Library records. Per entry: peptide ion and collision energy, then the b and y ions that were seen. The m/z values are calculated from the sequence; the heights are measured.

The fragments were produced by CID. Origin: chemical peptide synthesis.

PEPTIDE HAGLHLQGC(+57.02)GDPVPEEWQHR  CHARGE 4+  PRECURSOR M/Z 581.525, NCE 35
209.103 <2> [b2]
312.178 <2> [y2]
313.662 <1> [y4^2+]
315.180 <3> [b6^2+]
378.183 <1> [y5^2+]
379.209 <5> [b4]
382.842 <3> [b11^3+]
407.720 <2> [b8^2+]
415.193 <16> [b12^3+]
440.236 <4> [y3]
442.704 <1> [y6^2+]
448.216 <1> [b13^3+]
480.566 <1> [b14^3+]
487.735 <7> [b9^2+]
491.230 <100> [y7^2+]
503.889 <2> [y12^3+]
516.268 <9> [b5]
523.581 <1> [b15^3+]
540.765 <1> [y8^2+]
565.583 <11> [y14^3+]
566.595 <2> [b16^3+]
573.759 <65> [b11^2+]
589.291 <5> [y9^2+]
603.278 <5> [y15^3+]
622.285 <49> [b12^2+]
626.316 <6> [y4]
628.621 <3> [b17^3+]
629.352 <4> [b6]
646.805 <1> [y10^2+]
671.820 <69> [b13^2+]
675.315 <5> [y11^2+]
705.666 <3> [y18^3+]
716.994 <2> [b19^3+]
729.345 <6> [y19^3+]
755.358 <8> [y5]
757.410 <5> [b7]
783.841 <7> [y13^2+]
784.867 <7> [b15^2+]
814.432 <1> [b8]
847.871 <2> [y14^2+]
849.389 <3> [b16^2+]
884.401 <4> [y6]
904.413 <2> [y15^2+]
981.454 <45> [y7]
1146.511 <4> [b11]

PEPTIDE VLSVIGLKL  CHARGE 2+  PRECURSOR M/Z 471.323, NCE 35
213.160 <32> [b2]
260.197 <18> [y2]
300.192 <6> [b3]
365.247 <2> [y7^2+]
373.281 <5> [y3]
399.260 <10> [b4]
405.776 <48> [b8^2+]
421.789 <3> [y8^2+]
430.302 <27> [y4]
512.344 <17> [b5]
543.386 <21> [y5]
569.366 <7> [b6]
642.455 <6> [y6]
682.450 <36> [b7]
729.487 <100> [y7]
810.545 <36> [b8]
842.571 <4> [y8]

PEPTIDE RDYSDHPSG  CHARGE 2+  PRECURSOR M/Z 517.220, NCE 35
260.124 <42> [y3]
261.619 <4> [b4^2+]
272.135 <6> [b2]
387.662 <14> [b6^2+]
397.183 <3> [y4]
436.188 <5> [b7^2+]
479.704 <21> [b8^2+]
637.258 <18> [b5]
762.305 <3> [y7]
774.317 <100> [b6]

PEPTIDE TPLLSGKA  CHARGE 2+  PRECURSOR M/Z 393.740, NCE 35
199.108 <31> [b2]
218.150 <1> [y2]
275.171 <10> [y3]
294.689 <14> [y6^2+]
312.192 <29> [b3]
343.216 <100> [y7^2+]
349.216 <33> [b7^2+]
362.203 <71> [y4]
425.276 <24> [b4]
475.287 <48> [y5]
512.308 <7> [b5]
569.329 <5> [b6]
588.372 <59> [y6]
685.424 <7> [y7]
697.424 <8> [b7]

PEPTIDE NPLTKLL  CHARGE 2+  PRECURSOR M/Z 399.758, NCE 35
132.102 <17> [y1]
212.103 <17> [b2]
245.186 <12> [y2]
277.668 <3> [b5^2+]
294.210 <7> [y5^2+]
325.187 <26> [b3]
334.211 <11> [b6^2+]
342.736 <100> [y6^2+]
373.281 <13> [y3]
426.235 <7> [b4]
474.329 <36> [y4]
554.330 <9> [b5]
587.413 <28> [y5]
667.414 <25> [b6]
684.465 <4> [y6]

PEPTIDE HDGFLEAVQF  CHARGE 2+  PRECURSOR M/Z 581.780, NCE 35
166.086 <3> [y1]
294.145 <37> [y2]
350.158 <2> [b6^2+]
385.677 <23> [b7^2+]
393.213 <8> [y3]
435.211 <90> [b8^2+]
457.183 <4> [b4]
464.250 <14> [y4]
499.241 <38> [b9^2+]
570.267 <20> [b5]
593.293 <6> [y5]
699.310 <23> [b6]
706.377 <4> [y6]
770.347 <49> [b7]
869.415 <100> [b8]
997.474 <39> [b9]

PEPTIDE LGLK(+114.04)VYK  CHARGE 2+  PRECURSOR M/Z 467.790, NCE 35
147.113 <24> [y1]
171.113 <12> [b2]
284.197 <10> [b3]
310.176 <77> [y2]
313.205 <2> [b5^2+]
326.195 <2> [y4^2+]
382.737 <89> [y5^2+]
394.737 <2> [b6^2+]
409.245 <62> [y3]
411.248 <69> [y6^2+]
526.335 <37> [b4]
625.403 <74> [b5]
651.382 <100> [y4]
764.466 <51> [y5]
788.466 <93> [b6]
821.488 <95> [y6]

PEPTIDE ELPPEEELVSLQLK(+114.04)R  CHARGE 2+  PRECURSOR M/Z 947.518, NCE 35
417.257 <1> [y2]
530.341 <2> [y3]
658.399 <4> [y4]
695.325 <2> [b6]
771.484 <2> [y5]
826.454 <100> [y13^2+]
858.516 <13> [y6]
882.996 <1> [y14^2+]
957.584 <4> [y7]
1036.520 <3> [b9]
1070.668 <2> [y8]
1199.711 <2> [y9]
1554.849 <1> [y12]

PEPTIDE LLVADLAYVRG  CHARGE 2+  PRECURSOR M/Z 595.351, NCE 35
227.175 <25> [b2]
232.140 <12> [y2]
326.244 <14> [b3]
331.209 <18> [y3]
397.281 <10> [b4]
482.267 <18> [y9^2+]
494.272 <64> [y4]
512.308 <12> [b5]
538.809 <4> [y10^2+]
557.835 <100> [b10^2+]
565.309 <47> [y5]
625.392 <22> [b6]
678.393 <21> [y6]
696.429 <38> [b7]
793.420 <35> [y7]
859.492 <16> [b8]
864.457 <50> [y8]
958.561 <17> [b9]
963.526 <64> [y9]
1076.610 <2> [y10]

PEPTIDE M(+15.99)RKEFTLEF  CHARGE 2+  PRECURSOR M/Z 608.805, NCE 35
295.129 <5> [y2]
304.144 <4> [b2]
405.202 <11> [b6^2+]
408.213 <7> [y3]
432.239 <7> [b3]
461.744 <24> [b7^2+]
509.261 <4> [y4]
526.266 <100> [b8^2+]
535.287 <29> [y8^2+]
561.281 <11> [b4]
656.329 <4> [y5]
708.350 <16> [b5]
809.397 <13> [b6]
922.482 <33> [b7]
1051.524 <4> [b8]
1069.568 <4> [y8]

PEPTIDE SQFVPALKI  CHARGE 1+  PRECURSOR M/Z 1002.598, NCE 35
363.166 <10> [b3]
373.281 <3> [y3]
444.318 <6> [y4]
462.235 <10> [b4]
541.371 <100> [y5]
559.287 <1> [b5]
630.325 <7> [b6]
640.439 <7> [y6]
743.409 <28> [b7]
787.508 <8> [y7]
871.504 <7> [b8]

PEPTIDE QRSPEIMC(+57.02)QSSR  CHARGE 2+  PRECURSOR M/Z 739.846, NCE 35
262.151 <5> [y2]
285.167 <21> [b2]
349.183 <10> [y3]
372.199 <14> [b3]
469.252 <2> [b4]
477.242 <10> [y4]
505.723 <5> [y8^2+]
554.250 <14> [y9^2+]
565.758 <5> [b9^2+]
597.766 <5> [y10^2+]
598.294 <43> [b5]
637.272 <29> [y5]
652.790 <7> [b11^2+]
675.816 <21> [y11^2+]
711.378 <45> [b6]
768.313 <40> [y6]
842.419 <19> [b7]
881.397 <67> [y7]
1002.450 <10> [b8]
1010.439 <7> [y8]
1107.492 <86> [y9]
1130.508 <12> [b9]
1194.524 <100> [y10]
1217.540 <7> [b10]
1304.572 <21> [b11]

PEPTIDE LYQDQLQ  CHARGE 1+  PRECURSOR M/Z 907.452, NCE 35
277.155 <1> [b2]
388.219 <2> [y3]
405.213 <4> [b3]
503.246 <6> [y4]
520.240 <10> [b4]
631.305 <20> [y5]
648.299 <27> [b5]
761.383 <100> [b6]
794.368 <2> [y6]